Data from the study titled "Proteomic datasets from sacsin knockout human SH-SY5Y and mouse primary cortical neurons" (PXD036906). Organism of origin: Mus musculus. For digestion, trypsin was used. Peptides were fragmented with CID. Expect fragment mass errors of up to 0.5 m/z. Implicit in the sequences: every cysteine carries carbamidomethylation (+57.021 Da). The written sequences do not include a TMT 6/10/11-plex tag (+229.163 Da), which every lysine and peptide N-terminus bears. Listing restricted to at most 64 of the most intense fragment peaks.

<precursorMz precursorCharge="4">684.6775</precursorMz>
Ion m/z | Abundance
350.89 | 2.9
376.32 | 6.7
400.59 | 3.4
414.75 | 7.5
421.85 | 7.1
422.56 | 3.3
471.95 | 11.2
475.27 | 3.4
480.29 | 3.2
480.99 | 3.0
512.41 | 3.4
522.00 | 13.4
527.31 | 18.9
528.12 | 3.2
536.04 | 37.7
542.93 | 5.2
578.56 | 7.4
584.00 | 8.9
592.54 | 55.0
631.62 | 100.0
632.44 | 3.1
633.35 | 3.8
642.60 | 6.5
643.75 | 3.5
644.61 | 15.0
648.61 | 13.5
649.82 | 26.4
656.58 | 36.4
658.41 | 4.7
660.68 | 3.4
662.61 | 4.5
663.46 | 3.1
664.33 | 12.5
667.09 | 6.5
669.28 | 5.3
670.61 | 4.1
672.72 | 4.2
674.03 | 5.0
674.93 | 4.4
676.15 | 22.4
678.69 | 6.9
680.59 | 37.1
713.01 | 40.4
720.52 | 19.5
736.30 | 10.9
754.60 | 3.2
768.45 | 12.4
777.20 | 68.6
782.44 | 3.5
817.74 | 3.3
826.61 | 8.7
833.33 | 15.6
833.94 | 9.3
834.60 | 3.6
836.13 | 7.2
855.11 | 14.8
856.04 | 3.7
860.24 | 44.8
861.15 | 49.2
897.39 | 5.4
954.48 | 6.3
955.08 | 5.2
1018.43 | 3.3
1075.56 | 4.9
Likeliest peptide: KLQNQLQGAIVIERPNVK
Certainty: 99%
Also possible: nothing close
Formula: C114[13C]12H218N31[15N]3O32; Calculated monoisotopic mass: 2734.6790 Da; Bond coverage: 7 of 17; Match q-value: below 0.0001; Organism: Mus musculus; Neutral mass: 2734.681 Da
Ions assigned: y1 = 376.32 | b4++ = 471.95 | y2 = 475.27 | b5++ = 536.04 | b6++ or y8++ = 592.54 | b7++ = 656.58 | y11++ = 713.01 | b9++ = 720.52 | y12++ or b10++ = 777.20 | b11++ = 826.61 | y13++ = 833.33